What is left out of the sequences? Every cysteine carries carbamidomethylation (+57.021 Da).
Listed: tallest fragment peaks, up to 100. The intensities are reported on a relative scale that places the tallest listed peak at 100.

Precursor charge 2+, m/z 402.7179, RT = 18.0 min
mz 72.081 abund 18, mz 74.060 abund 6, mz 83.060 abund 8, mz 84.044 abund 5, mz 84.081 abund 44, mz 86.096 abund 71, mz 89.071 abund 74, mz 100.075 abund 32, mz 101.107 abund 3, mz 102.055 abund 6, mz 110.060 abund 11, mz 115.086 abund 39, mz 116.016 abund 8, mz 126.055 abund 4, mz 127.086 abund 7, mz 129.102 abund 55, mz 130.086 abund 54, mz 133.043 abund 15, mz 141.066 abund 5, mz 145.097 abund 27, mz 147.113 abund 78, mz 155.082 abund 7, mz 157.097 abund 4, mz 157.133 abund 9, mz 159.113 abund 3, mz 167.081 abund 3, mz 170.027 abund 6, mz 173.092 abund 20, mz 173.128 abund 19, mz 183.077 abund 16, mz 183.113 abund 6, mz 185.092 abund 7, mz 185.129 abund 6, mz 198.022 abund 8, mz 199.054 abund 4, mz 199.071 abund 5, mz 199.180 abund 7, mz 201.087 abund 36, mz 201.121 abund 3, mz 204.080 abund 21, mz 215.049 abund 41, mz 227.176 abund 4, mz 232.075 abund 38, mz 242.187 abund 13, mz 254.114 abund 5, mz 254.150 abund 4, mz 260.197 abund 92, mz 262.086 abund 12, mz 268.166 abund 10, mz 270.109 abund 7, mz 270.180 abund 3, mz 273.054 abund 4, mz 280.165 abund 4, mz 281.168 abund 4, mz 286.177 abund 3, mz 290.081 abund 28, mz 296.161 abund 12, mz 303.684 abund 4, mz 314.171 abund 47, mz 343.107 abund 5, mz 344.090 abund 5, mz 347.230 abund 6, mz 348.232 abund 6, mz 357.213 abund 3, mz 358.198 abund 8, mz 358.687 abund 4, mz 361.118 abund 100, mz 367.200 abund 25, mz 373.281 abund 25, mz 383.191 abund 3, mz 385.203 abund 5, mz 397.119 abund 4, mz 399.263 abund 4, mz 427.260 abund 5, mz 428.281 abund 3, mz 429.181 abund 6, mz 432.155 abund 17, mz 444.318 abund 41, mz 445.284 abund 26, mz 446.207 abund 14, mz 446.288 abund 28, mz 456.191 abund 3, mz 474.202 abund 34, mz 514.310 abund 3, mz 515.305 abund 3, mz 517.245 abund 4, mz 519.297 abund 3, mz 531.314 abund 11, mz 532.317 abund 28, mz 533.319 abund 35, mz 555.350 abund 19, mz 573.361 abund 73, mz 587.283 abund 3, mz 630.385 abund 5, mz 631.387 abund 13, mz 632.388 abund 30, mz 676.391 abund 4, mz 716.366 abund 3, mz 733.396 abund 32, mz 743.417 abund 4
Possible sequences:
1) ACEAIIK 99%
Formula: C34H61N9O11S
Monoisotopic mass: 803.4211 Da
Precursor mass error: +0.2 ppm
Backbone bonds with an ion: 6 of 6
Protein: Large ribosomal subunit protein uL22c (rpl22, P23408)
Protein positions: 126-132
Taxon: Pisum sativum
Neutral mass: 803.421 Da
Residues the ladder does not order: none
Ions assigned: immonium E-H2O = 84.044, immonium K-NH3 = 84.081, immonium L/I = 86.096, immonium K = 101.107, immonium E = 102.055, y1-H2O = 129.102, y1-NH3 = 130.086, immonium C(cam) = 133.043, y1 = 147.113, int(AI-CO) = 157.133, int(EA-CO) = 173.092, int(EA-H2O) = 183.077, int(AI) = 185.129, int(II-CO) = 199.180, int(EA) = 201.087, a2 = 204.080, int(II) = 227.176, b2 = 232.075, y2-H2O = 242.187, y2 = 260.197, int(CE-CO) = 262.086, int(CE) = 290.081, int(EAI-H2O) = 296.161, int(EAI) = 314.171, b3-H2O = 343.107, y6-H2O^2 = 358.198, y6-NH3^2 = 358.687, b3 = 361.118, y6^2 = 367.200, y3 = 373.281, b4 = 432.155, y4 = 444.318, int(CEAI) = 474.202, y5-H2O = 555.350, y5 = 573.361, y6-NH3 = 716.366, y6 = 733.396

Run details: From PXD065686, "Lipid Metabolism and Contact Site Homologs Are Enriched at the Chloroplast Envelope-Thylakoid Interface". Taxon: Lathyrus oleraceus. Experimental condition: material: chloroplast membrane fraction; extract: sucrose gradient membrane fraction, in-gel tryptic digest. Enzyme: trypsin. Data were collected on Orbitrap Eclipse.